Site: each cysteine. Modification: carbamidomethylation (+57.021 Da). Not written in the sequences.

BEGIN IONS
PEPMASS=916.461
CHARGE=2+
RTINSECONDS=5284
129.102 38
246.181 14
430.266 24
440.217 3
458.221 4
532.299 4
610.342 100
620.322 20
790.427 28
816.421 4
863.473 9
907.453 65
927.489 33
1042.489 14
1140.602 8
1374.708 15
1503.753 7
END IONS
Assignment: EAKESFNVHGISTGEVK 99%
Modified residues: none | Molecular formula: C79H126N22O28 | Backbone bonds with an ion: 8 of 16 | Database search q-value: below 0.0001 | Measured neutral mass: 1830.907 Da | Stretches of unproven order: E1-A2, S5-F6, N7-V8, G10-I11, S12-E15, V16-K17
Fragment matches:
ion	m/z
y2	246.181
y6	620.322
y8	790.427
y9	927.489
y11	1140.602
y13	1374.708
y14	1503.753
y15++	816.421
b4	458.221
b9	1042.489
y1-H2O	129.102
b4-H2O	440.217
precursor-H2O++	907.453

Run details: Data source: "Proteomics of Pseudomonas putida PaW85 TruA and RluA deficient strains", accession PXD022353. Sample organism: Pseudomonas putida KT2440. Digest: trypsin. What were the spectra measured on? LTQ Orbitrap XL.